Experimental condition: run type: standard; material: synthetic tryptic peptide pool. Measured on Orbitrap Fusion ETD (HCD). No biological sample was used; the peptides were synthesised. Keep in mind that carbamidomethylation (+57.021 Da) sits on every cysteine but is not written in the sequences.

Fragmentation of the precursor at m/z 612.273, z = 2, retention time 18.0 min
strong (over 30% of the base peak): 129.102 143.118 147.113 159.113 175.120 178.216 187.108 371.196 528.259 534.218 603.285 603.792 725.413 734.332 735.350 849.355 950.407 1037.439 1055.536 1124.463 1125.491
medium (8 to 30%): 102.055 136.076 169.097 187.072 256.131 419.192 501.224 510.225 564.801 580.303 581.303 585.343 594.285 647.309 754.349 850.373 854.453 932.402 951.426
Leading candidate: VSSTDSLDEDR
Match probability: 99%
Other candidates: nothing close
Modifications: none | Chemical formula: C47H78N14O24 | Calculated mass: 1222.5313 Da | Bonds covered: 9 of 10 | Stretches of unproven order: E9-D10
Explained peaks:
y1 175.120
y3 419.192
y4 534.218
y5 647.309
y6 734.332
y7 849.355
y8 950.407
y9 1037.439
y10 1124.463
b2 187.108
y8-H2O 932.402
y9-H2O^2 510.225
b2-H2O 169.097
b3-H2O 256.131
a2 159.113
imm. E 102.055
y8 isotope 951.426